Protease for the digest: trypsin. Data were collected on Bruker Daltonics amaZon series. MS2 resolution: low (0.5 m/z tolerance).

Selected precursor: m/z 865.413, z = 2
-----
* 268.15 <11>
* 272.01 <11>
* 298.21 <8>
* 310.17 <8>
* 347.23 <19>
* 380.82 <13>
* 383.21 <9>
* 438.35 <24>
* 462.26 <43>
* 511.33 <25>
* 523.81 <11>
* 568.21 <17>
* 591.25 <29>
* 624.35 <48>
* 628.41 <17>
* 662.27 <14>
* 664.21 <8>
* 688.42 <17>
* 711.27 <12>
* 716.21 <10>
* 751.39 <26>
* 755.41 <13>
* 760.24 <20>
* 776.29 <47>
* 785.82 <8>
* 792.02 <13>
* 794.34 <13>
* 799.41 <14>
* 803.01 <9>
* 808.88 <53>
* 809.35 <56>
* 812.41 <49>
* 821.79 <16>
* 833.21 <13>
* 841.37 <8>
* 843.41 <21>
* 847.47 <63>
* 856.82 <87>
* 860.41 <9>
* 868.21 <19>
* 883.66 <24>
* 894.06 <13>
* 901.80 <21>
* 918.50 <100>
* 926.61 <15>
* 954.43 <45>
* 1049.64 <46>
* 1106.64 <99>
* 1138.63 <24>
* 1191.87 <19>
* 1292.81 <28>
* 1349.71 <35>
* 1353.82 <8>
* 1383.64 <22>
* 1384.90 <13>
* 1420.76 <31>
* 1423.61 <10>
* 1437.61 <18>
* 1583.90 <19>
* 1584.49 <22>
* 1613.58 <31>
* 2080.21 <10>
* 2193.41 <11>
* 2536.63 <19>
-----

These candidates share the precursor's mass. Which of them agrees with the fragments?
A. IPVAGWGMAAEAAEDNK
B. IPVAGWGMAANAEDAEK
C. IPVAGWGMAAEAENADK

Choose B, IPVAGWGMAANAEDAEK. Counting the matched b and y ions gives 19 for A, 24 for B and 19 for C.

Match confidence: almost certain
Annotation: 918.50 = y9, 1106.64 = y11, 856.82 = precursor-H2O(2+), 847.47 = y8, 809.35 = y16(2+), 812.41 = b8, 624.35 = b6, 776.29 = y7, 1049.64 = y10, 954.43 = b10, 462.26 = y4, 1349.71 = y13, 1420.76 = y14, 591.25 = y5, 1292.81 = y12, 751.39 = y15-H2O(2+), 438.35 = b5, 883.66 = b9, 1383.64 = b14, 347.23 = y3, 1583.90 = b16, 1437.61 = b15-NH3, 926.61 = a10, 662.27 = y6, 794.34 = b8-H2O, 711.27 = y14(2+), 310.17 = b3